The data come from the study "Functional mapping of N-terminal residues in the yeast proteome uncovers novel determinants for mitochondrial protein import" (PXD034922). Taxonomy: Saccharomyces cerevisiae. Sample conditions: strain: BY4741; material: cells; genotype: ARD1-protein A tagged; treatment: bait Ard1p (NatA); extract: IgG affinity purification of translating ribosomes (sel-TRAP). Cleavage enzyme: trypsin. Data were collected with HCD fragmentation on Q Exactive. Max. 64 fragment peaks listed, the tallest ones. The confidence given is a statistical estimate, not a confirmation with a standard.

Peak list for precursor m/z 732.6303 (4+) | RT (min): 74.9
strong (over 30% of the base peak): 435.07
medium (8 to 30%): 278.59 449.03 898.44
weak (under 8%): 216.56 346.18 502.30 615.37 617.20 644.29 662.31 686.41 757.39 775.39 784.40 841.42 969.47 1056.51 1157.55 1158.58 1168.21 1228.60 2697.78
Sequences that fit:
* EFISNALLQQSAAAAAIATSAGGPNNLGNR	90%
Precursor error: +0.8 ppm; Bonds covered: 10 of 29; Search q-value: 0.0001; Order taken from the database: E1-A6, L8-I17, P24-L27, G28-R30
Assigned peaks:
346.18: y3
784.40: y7
841.42: y8
898.44: y9
969.47: y10
1056.51: y11
1157.55: y12
1228.60: y13
662.31: b6
775.39: b7
644.29: b6-H2O
757.39: b7-H2O